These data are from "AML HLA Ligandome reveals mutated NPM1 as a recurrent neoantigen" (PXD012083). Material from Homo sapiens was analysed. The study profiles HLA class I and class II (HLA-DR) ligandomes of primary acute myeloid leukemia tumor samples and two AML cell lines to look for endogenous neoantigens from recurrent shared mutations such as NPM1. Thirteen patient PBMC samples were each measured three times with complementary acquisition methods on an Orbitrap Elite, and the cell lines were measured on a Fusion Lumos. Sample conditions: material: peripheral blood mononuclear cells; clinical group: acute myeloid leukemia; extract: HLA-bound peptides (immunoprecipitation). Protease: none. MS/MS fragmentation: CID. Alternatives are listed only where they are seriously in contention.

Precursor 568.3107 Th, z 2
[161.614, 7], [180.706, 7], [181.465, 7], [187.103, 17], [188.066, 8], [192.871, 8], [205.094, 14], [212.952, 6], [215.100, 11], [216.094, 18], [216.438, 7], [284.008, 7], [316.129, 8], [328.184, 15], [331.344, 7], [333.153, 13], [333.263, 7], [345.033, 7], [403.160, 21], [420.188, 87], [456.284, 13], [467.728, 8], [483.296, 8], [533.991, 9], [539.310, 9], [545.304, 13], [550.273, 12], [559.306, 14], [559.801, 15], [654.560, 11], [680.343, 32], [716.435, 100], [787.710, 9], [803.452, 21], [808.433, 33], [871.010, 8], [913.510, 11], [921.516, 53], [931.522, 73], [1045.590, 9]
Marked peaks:
y1: 205.094
b2: 215.100
y2-17: 316.129
b3: 328.184
y2: 333.153
y3-17: 403.160
y3: 420.188
b4: 456.284
precursor-18^2: 559.306
precursor-17^2: 559.801
y5: 680.343
b6: 716.435
b7: 803.452
y6: 808.433
b8-18: 913.510
y7: 921.516
b8: 931.522
Top candidate: DVLKFISQW
Conf.: 0.99
Bonds covered: 6 of 8; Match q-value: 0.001; Protein match: Intraflagellar transport protein 172 homolog (IFT172, Q9UG01); Location: 1729-1737; Taxon: Homo sapiens; Neutral mass: 1134.607 Da; Order not fixed by the main ion series: D1-V2, F5-I6